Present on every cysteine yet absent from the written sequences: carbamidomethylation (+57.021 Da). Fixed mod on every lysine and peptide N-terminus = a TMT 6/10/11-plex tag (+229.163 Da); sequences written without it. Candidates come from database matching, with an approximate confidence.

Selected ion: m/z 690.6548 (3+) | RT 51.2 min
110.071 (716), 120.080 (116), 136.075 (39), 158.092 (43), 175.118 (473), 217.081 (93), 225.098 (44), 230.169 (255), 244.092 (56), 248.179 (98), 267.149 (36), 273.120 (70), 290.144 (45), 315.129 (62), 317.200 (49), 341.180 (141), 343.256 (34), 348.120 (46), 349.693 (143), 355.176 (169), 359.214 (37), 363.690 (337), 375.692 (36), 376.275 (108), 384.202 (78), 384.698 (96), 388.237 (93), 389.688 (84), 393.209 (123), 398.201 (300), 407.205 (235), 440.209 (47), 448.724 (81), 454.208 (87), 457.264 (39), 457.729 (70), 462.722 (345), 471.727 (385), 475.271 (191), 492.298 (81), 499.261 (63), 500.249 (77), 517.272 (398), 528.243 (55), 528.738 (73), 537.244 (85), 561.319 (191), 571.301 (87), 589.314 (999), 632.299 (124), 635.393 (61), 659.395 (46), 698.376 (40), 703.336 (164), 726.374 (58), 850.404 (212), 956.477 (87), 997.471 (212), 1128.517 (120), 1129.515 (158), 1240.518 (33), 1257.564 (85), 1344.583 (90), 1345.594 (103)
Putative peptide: SASNHSEMFFADQVDR, 99%
Calculated monoisotopic mass: 2068.9475 Da | Share of listed intensity explained: 82% | Bonds covered: 14 of 15 | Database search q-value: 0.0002 | Protein match: Lysine-specific demethylase PHF2 (Phf2, Q9WTU0) | Location: 286-301
Annotated peaks:
  175.12 y1
  290.14 y2
  517.27 y4
  632.30 y5
  703.34 y6
  850.40 y7
  997.47 y8
  1128.52 y9
  1257.56 y10
  1344.58 y11
  317.20 b1
  388.24 b2
  475.27 b3
  589.31 b4
  726.37 b5
  363.69 b5(2+)
  407.21 b6(2+)
  471.73 b7(2+)
  537.24 b8(2+)
  158.09 y1-NH3
  273.12 y2-NH3
  499.26 y4-H2O
  500.25 y4-NH3
  1240.52 y10-NH3
  457.26 b3-H2O
  571.30 b4-H2O
  355.18 b5-NH3(2+)
  398.20 b6-H2O(2+)
  462.72 b7-H2O(2+)
  528.24 b8-H2O(2+)
  528.74 b8-NH3(2+)
  561.32 a4
  698.38 a5
  217.08 internal SE
  225.10 internal HS
  244.09 internal DQ
  315.13 internal ADQ
  348.12 internal SEM
  110.07 imm H
  120.08 imm F
  230.17 tag ion
  1129.52 y9 M+1
  1345.59 y11 M+1

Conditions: The study covers Homo sapiens and Mus musculus. Sample details: method: TMT isobaric labelling, high pH reversed-phase fractionation, nanoLC-MS/MS DDA; fraction: fraction 7. Protein digestion was performed with trypsin. The experiment used HCD for fragmentation.